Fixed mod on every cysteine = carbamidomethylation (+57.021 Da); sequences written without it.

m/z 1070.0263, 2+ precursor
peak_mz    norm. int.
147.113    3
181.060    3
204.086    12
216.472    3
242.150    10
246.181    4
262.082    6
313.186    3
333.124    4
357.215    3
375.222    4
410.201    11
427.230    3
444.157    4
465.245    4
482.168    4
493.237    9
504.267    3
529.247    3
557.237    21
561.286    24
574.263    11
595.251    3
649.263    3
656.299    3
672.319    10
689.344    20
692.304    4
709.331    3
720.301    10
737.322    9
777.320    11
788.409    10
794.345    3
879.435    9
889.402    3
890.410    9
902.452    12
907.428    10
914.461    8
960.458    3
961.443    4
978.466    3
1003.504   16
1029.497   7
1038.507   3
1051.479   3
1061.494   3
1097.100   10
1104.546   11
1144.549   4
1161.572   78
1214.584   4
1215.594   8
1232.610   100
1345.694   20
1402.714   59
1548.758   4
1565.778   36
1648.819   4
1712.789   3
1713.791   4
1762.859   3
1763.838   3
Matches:
* AGIANM[Oxidation]YGIAGTTNVQGEEVK, very strong, 99%
Formula: C90H147N25O33S; Error: +3.1 ppm; Share of listed intensity explained: 85%; Cleavages seen: 18 of 20; Source protein: Fructose-1,6-bisphosphatase isozyme 2 (100114529, A0A7M7IPB6); Protein's organism: Nasonia vitripennis; Measured neutral mass: 2138.038 Da
Peak assignments: 147.113: y1+, 242.150: b3+, 246.181: y2+, 313.186: b4+, 333.124: int ANM[Oxidation], 357.215: y3-H2O+, 375.222: y3+, 410.201: b5-NH3+, 427.230: b5+, 482.168: int NM[Oxidation]YG, 504.267: y4+, 557.237: b6-NH3+, 561.286: y5+, 574.263: b6+, 672.319: y6-NH3+, 689.344: y6+, 709.331: a7+, 720.301: b7-NH3+, 737.322: b7+, 777.320: b8-NH3+, 788.409: y7+, 794.345: b8+, 879.435: a9+, 890.410: b9-NH3+, 902.452: y8+, 907.428: b9+, 960.458: b10-H2O+, 961.443: b10-NH3+, 978.466: b10+, 1003.504: y9+, 1061.494: precursor-NH3++, 1104.546: y10+, 1144.549: y11-NH3+, 1161.572: y11+, 1214.584: y12-H2O+, 1215.594: y12-NH3+, 1232.610: y12+, 1345.694: y13+, 1402.714: y14+, 1548.758: y15-NH3+, 1565.778: y15+, 1648.819: y16-CH4SO+, 1762.859: y17-CH4SO+

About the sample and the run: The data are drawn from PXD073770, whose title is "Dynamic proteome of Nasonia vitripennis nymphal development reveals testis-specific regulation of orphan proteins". In terms of species, the sample is from Nasonia vitripennis. Protein cleavage by trypsin. The mass spectrometer was Q Exactive HF.